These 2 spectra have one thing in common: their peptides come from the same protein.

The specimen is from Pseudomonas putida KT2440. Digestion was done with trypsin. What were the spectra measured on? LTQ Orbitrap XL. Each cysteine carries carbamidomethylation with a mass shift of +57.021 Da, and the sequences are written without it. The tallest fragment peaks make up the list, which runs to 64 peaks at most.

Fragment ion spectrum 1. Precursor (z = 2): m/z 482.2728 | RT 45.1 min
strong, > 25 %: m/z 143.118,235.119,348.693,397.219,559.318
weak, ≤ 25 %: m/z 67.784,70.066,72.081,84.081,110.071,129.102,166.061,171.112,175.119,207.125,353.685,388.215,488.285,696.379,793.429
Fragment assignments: 70.07: immonium P, 72.08: immonium V, 110.07: immonium H, 143.12: a2, 171.11: b2, 175.12: y1, 207.13: PH-CO internal, 235.12: PH internal, 348.69: y6++, 388.22: y7-H2O++, 397.22: y7++, 488.29: y4, 559.32: y5, 696.38: y6, 793.43: y7
Peptide: AVPHALAER
P(correct): 0.99
Also possible: none

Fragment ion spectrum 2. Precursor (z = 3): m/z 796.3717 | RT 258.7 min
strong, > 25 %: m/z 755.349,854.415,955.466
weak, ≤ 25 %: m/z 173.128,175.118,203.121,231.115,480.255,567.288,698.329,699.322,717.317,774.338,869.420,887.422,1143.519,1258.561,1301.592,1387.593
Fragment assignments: 175.12: y1, 203.12: a2, 231.12: b2, 480.26: y4, 567.29: y5, 698.33: y6, 699.32: b8-H2O, 717.32: b8, 755.35: y7, 774.34: b9, 854.42: y8, 869.42: b10-H2O, 887.42: b10, 955.47: y9, 1143.52: y11, 1258.56: y12, 1301.59: b14, 1387.59: y13
Peptide: VMSAADAAGLIEDGMTVGMSGFTR
P(correct): 0.99
Also possible: none

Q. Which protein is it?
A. Propionyl-CoA:succinate CoA transferase (scpC, Q88RH5).

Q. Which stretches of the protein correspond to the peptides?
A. VMSAADAAGLIEDGMTVGMSGFTR (15-38), AVPHALAER (44-52).

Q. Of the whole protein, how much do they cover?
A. That is 33 of 497 residues, so 7%.